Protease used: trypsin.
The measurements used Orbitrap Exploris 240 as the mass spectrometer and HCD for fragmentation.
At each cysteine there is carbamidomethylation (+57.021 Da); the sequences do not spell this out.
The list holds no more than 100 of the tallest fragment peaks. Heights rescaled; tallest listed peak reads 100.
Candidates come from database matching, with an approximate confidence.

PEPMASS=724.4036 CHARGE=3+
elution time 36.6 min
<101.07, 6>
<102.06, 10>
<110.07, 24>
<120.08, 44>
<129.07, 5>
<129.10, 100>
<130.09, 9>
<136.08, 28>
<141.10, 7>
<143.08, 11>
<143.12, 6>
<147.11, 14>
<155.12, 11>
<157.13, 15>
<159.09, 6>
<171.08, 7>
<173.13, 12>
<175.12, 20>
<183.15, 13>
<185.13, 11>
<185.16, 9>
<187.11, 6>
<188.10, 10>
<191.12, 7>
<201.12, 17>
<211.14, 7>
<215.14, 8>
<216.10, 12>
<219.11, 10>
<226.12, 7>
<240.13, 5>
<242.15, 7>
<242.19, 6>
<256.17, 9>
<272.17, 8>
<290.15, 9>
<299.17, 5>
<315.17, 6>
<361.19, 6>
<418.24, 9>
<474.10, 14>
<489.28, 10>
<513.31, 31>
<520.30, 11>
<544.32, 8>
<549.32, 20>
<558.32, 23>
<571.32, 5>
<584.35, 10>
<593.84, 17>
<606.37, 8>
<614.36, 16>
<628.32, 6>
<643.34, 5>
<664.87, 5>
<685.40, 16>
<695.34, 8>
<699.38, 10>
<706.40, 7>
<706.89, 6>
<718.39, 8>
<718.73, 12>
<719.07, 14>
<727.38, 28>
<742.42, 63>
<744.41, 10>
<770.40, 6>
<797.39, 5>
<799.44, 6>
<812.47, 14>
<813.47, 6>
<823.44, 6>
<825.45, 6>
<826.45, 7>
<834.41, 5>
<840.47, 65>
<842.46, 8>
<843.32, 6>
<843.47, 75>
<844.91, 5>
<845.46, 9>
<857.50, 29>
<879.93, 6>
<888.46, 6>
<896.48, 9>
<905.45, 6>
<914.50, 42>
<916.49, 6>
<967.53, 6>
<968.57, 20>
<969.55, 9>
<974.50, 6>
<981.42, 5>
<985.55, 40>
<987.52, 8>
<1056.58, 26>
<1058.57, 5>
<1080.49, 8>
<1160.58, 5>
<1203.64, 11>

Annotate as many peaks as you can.
y1 = 175.12, y5 = 513.31, y6 = 614.36, y7 = 685.40, y8 = 742.42, y9 = 843.47, y10 = 914.50, y11 = 985.55, y12 = 1056.58, y13 = 1203.64, b2 = 216.10, b6 = 628.32, b7 = 727.38, b8 = 840.47, b9 = 968.57, b10(2+) = 558.32, b11(2+) = 593.84, b13(2+) = 664.87, y6-17(2+) = 299.17, y9-18 = 825.45, y9-17 = 826.45, y11-18 = 967.53, y20-18(2+) = 969.55, b8-17 = 823.44, b10-18(2+) = 549.32, b14-18(2+) = 706.40, b14-17(2+) = 706.89, a2 = 188.10, a7 = 699.38, a8 = 812.47, p-17(3+) = 718.73, internal GA = 129.07, internal AA = 143.08, internal IA-28 = 157.13, internal PI-28 = 183.15, internal IA = 185.13, internal FA-28 = 191.12, internal PI = 211.14, internal FA = 219.11, internal IAG = 242.15, internal LK = 242.19, internal FAA = 290.15, internal AAAT = 315.17, internal FAAA = 361.19, internal KFAA = 418.24, immonium Q = 101.07, immonium F = 120.08

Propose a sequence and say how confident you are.
NTGQRAVLKFAAATGATPIAGR
P(correct): 0.99

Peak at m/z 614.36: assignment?
The identity of the m/z 614.36 peak is y6: the last 6 residues (TPIAGR), charge 1+.

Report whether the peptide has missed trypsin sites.
Number missed: 2, directly after R5 and K9.

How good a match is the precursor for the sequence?
Computed m/z 724.4063, giving -3.7 ppm error.

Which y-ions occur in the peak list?
y1, y5, y6, y7, y8, y9, y10, y11, y12 and y13.